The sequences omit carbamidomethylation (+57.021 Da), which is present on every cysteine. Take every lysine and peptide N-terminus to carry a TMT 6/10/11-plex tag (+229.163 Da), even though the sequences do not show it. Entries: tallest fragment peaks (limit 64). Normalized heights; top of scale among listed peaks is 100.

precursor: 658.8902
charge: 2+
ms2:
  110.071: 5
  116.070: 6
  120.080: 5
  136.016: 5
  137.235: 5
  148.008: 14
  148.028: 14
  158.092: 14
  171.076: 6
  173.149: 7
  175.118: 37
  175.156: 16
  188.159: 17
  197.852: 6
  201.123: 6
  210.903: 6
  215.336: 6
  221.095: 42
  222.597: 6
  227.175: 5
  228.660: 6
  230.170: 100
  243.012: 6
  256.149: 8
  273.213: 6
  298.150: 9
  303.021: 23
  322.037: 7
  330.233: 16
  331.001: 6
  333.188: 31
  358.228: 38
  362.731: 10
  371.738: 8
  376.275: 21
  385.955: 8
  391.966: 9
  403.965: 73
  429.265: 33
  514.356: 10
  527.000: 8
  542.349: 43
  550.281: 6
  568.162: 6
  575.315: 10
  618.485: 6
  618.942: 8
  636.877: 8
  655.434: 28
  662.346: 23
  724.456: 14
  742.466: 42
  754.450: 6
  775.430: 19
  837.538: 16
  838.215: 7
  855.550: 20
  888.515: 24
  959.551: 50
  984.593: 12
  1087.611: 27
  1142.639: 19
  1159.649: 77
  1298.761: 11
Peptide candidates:
#1 QALLSLEGTR | 99%
Modified residues: only the fixed ones | Formula: C54[13C]4H102N15[15N]O18 | Precursor mass error: -0.3 ppm | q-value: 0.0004 | Observed mass: 1315.766 Da | Stretches of unproven order: G8-T9
Marked peaks: 175.118 (y1+) | 333.188 (y3+) | 575.315 (y5+) | 662.346 (y6+) | 775.430 (y7+) | 888.515 (y8+) | 959.551 (y9+) | 358.228 (b1+) | 429.265 (b2+) | 542.349 (b3+) | 655.434 (b4+) | 742.466 (b5+) | 855.550 (b6+) | 984.593 (b7+) | 158.092 (y1-NH3+) | 724.456 (b5-H2O+) | 837.538 (b6-H2O+) | 330.233 (a1+) | 514.356 (a3+) | 201.123 (internal LS) | 227.175 (internal LL) | 230.170 (tag ion)

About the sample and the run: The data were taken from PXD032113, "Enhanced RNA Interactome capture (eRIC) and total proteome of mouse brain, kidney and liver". Derived from Mus musculus. Conditions of this sample: strain: C57BL/6J; genotype: wild type. The proteins were cleaved with trypsin. Instrument = Orbitrap Fusion Lumos.